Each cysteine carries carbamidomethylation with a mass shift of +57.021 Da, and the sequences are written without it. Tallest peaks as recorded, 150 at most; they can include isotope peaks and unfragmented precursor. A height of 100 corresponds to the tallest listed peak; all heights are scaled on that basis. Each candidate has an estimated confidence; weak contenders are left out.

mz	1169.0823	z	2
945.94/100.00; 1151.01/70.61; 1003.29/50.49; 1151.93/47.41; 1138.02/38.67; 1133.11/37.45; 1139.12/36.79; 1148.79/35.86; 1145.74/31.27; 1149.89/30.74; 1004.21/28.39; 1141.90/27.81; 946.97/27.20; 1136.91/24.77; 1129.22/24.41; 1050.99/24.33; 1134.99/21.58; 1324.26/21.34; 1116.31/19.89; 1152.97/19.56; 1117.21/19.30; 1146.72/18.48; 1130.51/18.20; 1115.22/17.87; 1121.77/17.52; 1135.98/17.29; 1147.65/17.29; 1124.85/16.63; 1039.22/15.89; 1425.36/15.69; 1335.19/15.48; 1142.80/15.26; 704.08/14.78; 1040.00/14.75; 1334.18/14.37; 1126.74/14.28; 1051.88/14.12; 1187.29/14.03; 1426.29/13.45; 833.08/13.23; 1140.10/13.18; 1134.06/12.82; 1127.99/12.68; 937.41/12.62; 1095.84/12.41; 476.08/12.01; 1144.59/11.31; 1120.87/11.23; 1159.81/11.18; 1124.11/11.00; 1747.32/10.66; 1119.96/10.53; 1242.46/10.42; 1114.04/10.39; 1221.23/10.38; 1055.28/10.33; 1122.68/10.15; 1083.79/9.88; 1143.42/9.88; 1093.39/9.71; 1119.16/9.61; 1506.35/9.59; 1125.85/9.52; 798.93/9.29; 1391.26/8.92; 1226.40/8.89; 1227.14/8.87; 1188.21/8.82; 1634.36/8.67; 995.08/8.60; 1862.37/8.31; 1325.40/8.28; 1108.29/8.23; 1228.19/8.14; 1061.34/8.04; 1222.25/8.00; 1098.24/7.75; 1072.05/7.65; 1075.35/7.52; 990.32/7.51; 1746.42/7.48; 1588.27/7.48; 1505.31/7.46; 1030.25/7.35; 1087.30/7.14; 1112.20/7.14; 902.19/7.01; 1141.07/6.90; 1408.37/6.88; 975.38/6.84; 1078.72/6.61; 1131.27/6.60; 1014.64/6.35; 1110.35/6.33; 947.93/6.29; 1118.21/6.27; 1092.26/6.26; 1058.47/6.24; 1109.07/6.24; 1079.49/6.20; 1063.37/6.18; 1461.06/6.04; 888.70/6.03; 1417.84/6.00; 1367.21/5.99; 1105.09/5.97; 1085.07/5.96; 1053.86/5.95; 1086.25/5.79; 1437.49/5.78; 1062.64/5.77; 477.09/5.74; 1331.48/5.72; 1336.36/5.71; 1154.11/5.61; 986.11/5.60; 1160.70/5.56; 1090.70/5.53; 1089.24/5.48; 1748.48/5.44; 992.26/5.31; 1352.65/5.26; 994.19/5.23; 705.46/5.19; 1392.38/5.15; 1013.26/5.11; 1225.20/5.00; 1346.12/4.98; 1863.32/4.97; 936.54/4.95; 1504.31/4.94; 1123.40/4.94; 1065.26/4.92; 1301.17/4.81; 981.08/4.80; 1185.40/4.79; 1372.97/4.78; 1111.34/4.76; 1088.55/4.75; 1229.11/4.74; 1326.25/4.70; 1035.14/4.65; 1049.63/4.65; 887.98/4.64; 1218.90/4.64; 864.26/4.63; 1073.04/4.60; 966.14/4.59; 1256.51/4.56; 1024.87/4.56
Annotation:
476.08  y4
704.08  y6
833.08  y7
945.94  y18++
1003.29  y9
1004.21  y9 iso1
1013.26  b10
1095.84  b21++ or y21++
1116.31  y10
1159.81  precursor-H2O++
1187.29  y11
1188.21  y11 iso1
1221.23  b12
1222.25  b12 iso1
1324.26  y12
1325.40  y12 iso1
1391.26  b14
1392.38  b14 iso1
1425.36  y13
1426.29  y13 iso1
Proposed sequence: FLADGSGTYTHALGLELDLSEK
Chance of being right: 0.99
Other possibilities: nothing close
Mods: none
Chemical formula: C104H161N25O36
Calculated mass: 2336.1536 Da
Matched intensity: 21%
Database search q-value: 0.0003

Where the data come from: The digesting enzyme was trypsin. The fragmentation method was CID. The fragment scans are low resolution (about ±0.5 m/z).